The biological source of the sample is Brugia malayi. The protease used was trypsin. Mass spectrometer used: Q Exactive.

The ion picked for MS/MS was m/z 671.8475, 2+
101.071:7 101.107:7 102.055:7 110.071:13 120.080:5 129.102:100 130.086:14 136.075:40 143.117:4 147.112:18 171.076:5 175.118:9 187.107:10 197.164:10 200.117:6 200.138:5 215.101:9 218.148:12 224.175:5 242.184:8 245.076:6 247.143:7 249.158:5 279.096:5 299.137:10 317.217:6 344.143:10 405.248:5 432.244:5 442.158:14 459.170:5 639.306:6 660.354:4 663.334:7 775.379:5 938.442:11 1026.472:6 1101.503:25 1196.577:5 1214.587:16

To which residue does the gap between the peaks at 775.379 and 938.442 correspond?
With a residue mass of 163.063, tyrosine (Y) matches the gap of 163.063.

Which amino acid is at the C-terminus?
Residue: lysine (K).

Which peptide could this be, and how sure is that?
KLYYDVEDVAK (0.99)

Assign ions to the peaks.
147.112 y1, 218.148 y2, 317.217 y3, 432.244 y4, 660.354 y6, 775.379 y7, 938.442 y8, 1101.503 y9, 1214.587 y10, 242.184 b2, 405.248 b3, 1026.472 b8, 1196.577 b10, 129.102 y1-H2O, 130.086 y1-NH3, 200.138 y2-H2O, 224.175 b2-H2O, 101.107 a1, 663.334 prec-NH3^2, 187.107 internal-DV-CO, 215.101 internal-DV, 245.076 internal-ED, 279.096 internal-YD, 344.143 internal-DVE, 442.158 internal-YYD, 459.170 internal-DVED, 102.055 imm(E), 136.075 imm(Y)

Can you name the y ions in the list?
y1, y2, y3, y4, y6, y7, y8, y9 and y10.